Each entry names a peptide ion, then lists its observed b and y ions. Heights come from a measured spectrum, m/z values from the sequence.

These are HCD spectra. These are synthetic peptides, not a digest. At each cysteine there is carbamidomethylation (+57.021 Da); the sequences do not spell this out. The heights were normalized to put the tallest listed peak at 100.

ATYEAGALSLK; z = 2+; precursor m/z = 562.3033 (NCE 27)
147.113 | 4 <y1>
173.092 | 24 <b2>
260.197 | 3 <y2>
336.155 | 3 <b3>
347.229 | 12 <y3>
394.729 | 1 <y8^2>
460.313 | 6 <y4>
465.198 | 10 <b4>
476.261 | 32 <y9^2>
526.785 | 5 <y10^2>
531.350 | 5 <y5>
536.235 | 3 <b5>
588.372 | 53 <y6>
593.257 | 1 <b6>
659.409 | 100 <y7>
664.294 | 2 <b7>
788.451 | 72 <y8>
951.515 | 72 <y9>
1052.562 | 2 <y10>

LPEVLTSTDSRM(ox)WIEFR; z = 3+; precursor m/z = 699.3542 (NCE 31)
175.119 | 55 <y1>
211.144 | 51 <b2>
226.119 | 9 <y3^2>
322.187 | 35 <y2>
340.187 | 60 <b3>
439.255 | 44 <b4>
451.230 | 8 <y3>
564.314 | 9 <y4>
570.785 | 65 <y8^2>
678.822 | 8 <y10^2>
722.338 | 30 <y11^2>
772.862 | 86 <y12^2>
829.404 | 100 <y13^2>
878.938 | 77 <y14^2>
943.459 | 62 <y15^2>
961.472 | 16 <b16^2>
991.986 | 16 <y16^2>

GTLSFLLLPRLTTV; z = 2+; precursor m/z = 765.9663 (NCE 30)
118.086 | 1 <y1>
159.076 | 5 <b2>
219.134 | 7 <y2>
272.160 | 5 <b3>
320.182 | 1 <y3>
359.193 | 10 <b4>
400.255 | 1 <y7^2>
506.261 | 5 <b5>
513.340 | 1 <y9^2>
589.367 | 4 <y5>
619.345 | 5 <b6>
630.390 | 1 <y11^2>
686.420 | 100 <y6>
732.429 | 4 <b7>
737.456 | 1 <y13^2>
799.504 | 52 <y7>
845.513 | 1 <b8>
912.588 | 56 <y8>
1025.672 | 33 <y9>
1098.667 | 1 <b10>
1172.740 | 15 <y10>
1211.751 | 1 <b11>
1259.772 | 12 <y11>
1312.799 | 2 <b12>
1372.856 | 1 <y12>
1413.846 | 1 <b13>

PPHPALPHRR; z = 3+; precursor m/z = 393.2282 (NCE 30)
175.119 | 17 <y1>
195.113 | 5 <b2>
283.169 | 5 <y4^2>
339.712 | 1 <y5^2>
375.230 | 5 <y6^2>
423.756 | 100 <y7^2>
492.286 | 14 <y8^2>
540.812 | 27 <y9^2>
565.332 | 5 <y4>
846.506 | 9 <y7>

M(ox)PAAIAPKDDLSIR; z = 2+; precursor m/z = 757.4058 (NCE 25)
175.119 | 15 <y1>
245.095 | 24 <b2>
316.133 | 30 <b3>
387.170 | 49 <b4>
488.319 | 29 <y4>
500.254 | 47 <b5>
507.783 | 8 <y9^2>
571.291 | 55 <b6>
603.346 | 14 <y5>
635.362 | 34 <y12^2>
683.888 | 16 <y13^2>
943.521 | 100 <y8>
1014.558 | 98 <y9>
1026.492 | 15 <b10>
1127.642 | 46 <y10>
1198.679 | 45 <y11>
1269.716 | 9 <y12>